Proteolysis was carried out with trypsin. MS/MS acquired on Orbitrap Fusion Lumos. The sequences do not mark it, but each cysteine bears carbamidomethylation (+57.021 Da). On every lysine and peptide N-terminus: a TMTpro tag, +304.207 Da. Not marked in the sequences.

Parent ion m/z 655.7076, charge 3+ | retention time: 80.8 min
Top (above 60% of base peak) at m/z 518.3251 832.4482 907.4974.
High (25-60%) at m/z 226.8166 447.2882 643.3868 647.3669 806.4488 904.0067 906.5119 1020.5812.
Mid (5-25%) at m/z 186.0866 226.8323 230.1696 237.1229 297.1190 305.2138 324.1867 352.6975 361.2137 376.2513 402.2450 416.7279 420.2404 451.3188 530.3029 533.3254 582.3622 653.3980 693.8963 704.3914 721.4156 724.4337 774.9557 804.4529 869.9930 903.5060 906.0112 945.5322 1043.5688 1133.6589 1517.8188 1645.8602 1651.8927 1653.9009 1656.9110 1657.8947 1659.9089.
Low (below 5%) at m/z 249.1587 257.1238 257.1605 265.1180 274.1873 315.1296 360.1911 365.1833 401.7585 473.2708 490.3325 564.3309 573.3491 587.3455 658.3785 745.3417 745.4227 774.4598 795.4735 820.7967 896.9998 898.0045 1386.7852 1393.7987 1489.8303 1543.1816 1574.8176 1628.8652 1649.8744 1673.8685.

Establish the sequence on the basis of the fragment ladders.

The precursor m/z of 655.7076 at charge 3+ translates to a neutral mass of 1964.101 Da.

The y ions, taken from the C-terminus, build up from water plus a proton (19.018):
y2 274.1873: +255.1695 = tentatively R + V, order unknown
y3 402.2450: +128.0577 = Q
y4 530.3029: +128.0579 = Q
y5 643.3868: +113.0839 = L/I
y6 806.4488: +163.0620 = Y
y7 907.4974: +101.0486 = T
y8 1020.5812: +113.0838 = L/I
y9 1133.6589: +113.0777 = L/I
Mass difference, last y ion to MH+: 831.45 = unidentified residues

b series from the N-terminal end, starting value H+ (1.007):
b1 376.2513: +375.2440 = A with the terminal +304.21
b2 447.2882: +71.0369 = A
b3 518.3251: +71.0369 = A
b4 647.3669: +129.0418 = E
b5 704.3914: +57.0245 = G
b6 832.4482: +128.0568 = Q
b7 945.5322: +113.0840 = L/I

So far the sequence reads AAAEGQLLTYLQQ[255.1695 Da], with masses in place of the unread parts. Read L as L or I.

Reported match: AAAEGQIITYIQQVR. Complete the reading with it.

VR accounts for the 255.1695 gap (calc. 255.170).
The peptide's calculated mass is 1964.102 Da.

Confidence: 99%
Peak assignments: 274.1873 [y2], 402.2450 [y3], 530.3029 [y4], 643.3868 [y5], 806.4488 [y6], 907.4974 [y7], 1020.5812 [y8], 1133.6589 [y9], 376.2513 [b1], 447.2882 [b2], 518.3251 [b3], 647.3669 [b4], 704.3914 [b5], 832.4482 [b6], 945.5322 [b7], 257.1605 [y2-NH3], 490.3325 [a3], 804.4529 [a6], 186.0866 [int(GQ)], 237.1229 [int(TY-CO)], 257.1238 [int(QQ)], 265.1180 [int(TY)], 297.1190 [int(EGQ-H2O)], 315.1296 [int(EGQ)], 305.2138 [cleaved tag]